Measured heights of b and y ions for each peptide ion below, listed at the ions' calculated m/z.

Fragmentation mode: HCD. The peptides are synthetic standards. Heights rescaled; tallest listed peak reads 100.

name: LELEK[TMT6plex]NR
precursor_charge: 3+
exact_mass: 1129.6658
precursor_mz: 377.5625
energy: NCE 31
ms2:
  175.119: 21  # y1
  243.134: 12  # b2
  289.162: 3  # y2
  323.714: 11  # y3(2+)
  388.235: 16  # y4(2+)
  444.777: 100  # y5(2+)
  509.298: 69  # y6(2+)

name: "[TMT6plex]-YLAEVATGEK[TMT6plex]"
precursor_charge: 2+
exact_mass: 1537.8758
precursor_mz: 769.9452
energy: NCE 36
ms2:
  376.276: 52  # y1
  393.234: 85  # b1
  505.318: 16  # y2
  506.318: 61  # b2
  562.340: 42  # y3
  577.355: 43  # b3
  663.387: 49  # y4
  706.397: 100  # b4
  734.425: 82  # y5
  805.466: 62  # b5
  833.493: 39  # y6
  876.503: 43  # b6
  962.536: 34  # y7
  977.551: 17  # b7
  1033.573: 51  # y8
  1034.572: 16  # b8
  1146.657: 41  # y9
  1163.615: 16  # b9

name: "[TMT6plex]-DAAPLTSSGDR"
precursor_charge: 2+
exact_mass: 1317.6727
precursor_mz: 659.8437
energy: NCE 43
ms2:
  175.119: 85  # y1
  290.146: 4  # y2
  345.197: 73  # b1
  347.167: 6  # y3
  416.234: 66  # b2
  434.199: 7  # y4
  487.271: 100  # b3
  521.231: 8  # y5
  584.324: 13  # b4
  622.279: 9  # y6
  697.408: 20  # b5
  735.363: 3  # y7
  832.416: 24  # y8
  885.488: 3  # b7
  903.453: 8  # y9
  974.490: 37  # y10

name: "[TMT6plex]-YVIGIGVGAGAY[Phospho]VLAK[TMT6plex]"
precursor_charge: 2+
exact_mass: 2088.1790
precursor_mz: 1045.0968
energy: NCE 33
ms2:
  376.276: 100  # y1
  393.234: 50  # b1
  447.313: 39  # y2
  492.302: 68  # b2
  560.397: 27  # y3
  605.386: 49  # b3
  659.465: 15  # y4
  662.407: 52  # b4
  775.492: 57  # b5
  832.513: 33  # b6
  902.495: 11  # y5
  931.581: 38  # b7
  973.532: 10  # y6
  988.603: 24  # b8
  1030.554: 35  # y7
  1059.640: 17  # b9
  1101.591: 26  # y8
  1158.612: 42  # y9
  1257.681: 9  # y10
  1314.702: 45  # y11
  1484.807: 27  # y13
  1597.892: 18  # y14

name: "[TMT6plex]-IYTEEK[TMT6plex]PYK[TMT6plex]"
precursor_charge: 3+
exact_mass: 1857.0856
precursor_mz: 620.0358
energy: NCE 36
ms2:
  318.700: 1  # y3(2+)
  343.254: 54  # b1
  376.276: 29  # y1
  497.328: 40  # y4(2+)
  506.318: 20  # b2
  539.339: 8  # y2
  561.850: 28  # y5(2+)
  607.365: 10  # b3
  611.858: 54  # b6(2+)
  626.371: 11  # y6(2+)
  636.392: 100  # y3
  660.384: 3  # b7(2+)
  676.895: 29  # y7(2+)
  736.408: 25  # b4
  741.916: 11  # b8(2+)
  758.427: 92  # y8(2+)
  865.450: 28  # b5
  1122.692: 3  # y5
  1222.708: 4  # b6
  1251.735: 3  # y6
  1352.783: 2  # y7
  1515.846: 1  # y8

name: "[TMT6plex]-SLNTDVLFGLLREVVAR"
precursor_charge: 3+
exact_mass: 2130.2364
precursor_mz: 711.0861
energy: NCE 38
ms2:
  175.119: 53  # y1
  246.156: 5  # y2
  317.202: 16  # b1
  345.224: 5  # y3
  430.286: 11  # b2
  444.293: 13  # y4
  506.817: 5  # y9(2+)
  544.329: 16  # b3
  573.336: 13  # y5
  580.351: 5  # y10(2+)
  636.893: 5  # y11(2+)
  645.377: 8  # b4
  686.427: 68  # y12(2+)
  743.941: 5  # y13(2+)
  760.404: 100  # b5
  779.961: 5  # b12(2+)
  794.464: 5  # y14(2+)
  844.483: 11  # b13(2+)
  851.486: 11  # y15(2+)
  859.472: 45  # b6
  894.017: 11  # b14(2+)
  908.028: 11  # y16(2+)
  943.551: 16  # b15(2+)
  972.556: 21  # b7
  979.070: 18  # b16(2+)
  1012.626: 3  # y9
  1119.625: 3  # b8
  1159.695: 3  # y10
  1176.646: 5  # b9

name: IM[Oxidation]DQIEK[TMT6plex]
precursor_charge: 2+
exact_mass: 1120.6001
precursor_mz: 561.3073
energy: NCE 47
ms2:
  261.127: 17  # b2
  376.154: 14  # b3
  376.276: 82  # y1
  504.212: 2  # b4
  505.318: 100  # y2
  618.402: 40  # y3
  746.461: 11  # y4
  861.488: 13  # y5

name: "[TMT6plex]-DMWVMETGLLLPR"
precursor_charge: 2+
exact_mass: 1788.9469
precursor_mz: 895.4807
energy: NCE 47
ms2:
  175.119: 23  # y1
  272.172: 32  # y2
  345.197: 100  # b1
  385.256: 9  # y3
  476.238: 52  # b2
  498.340: 5  # y4
  611.424: 2  # y5
  662.317: 51  # b3
  668.445: 4  # y6
  761.385: 45  # b4
  769.493: 8  # y7
  892.426: 15  # b5
  898.536: 2  # y8
  1021.468: 9  # b6
  1029.576: 4  # y9
  1122.516: 3  # b7
  1128.645: 3  # y10
  1179.538: 6  # b8
  1314.724: 1  # y11
  1445.764: 3  # y12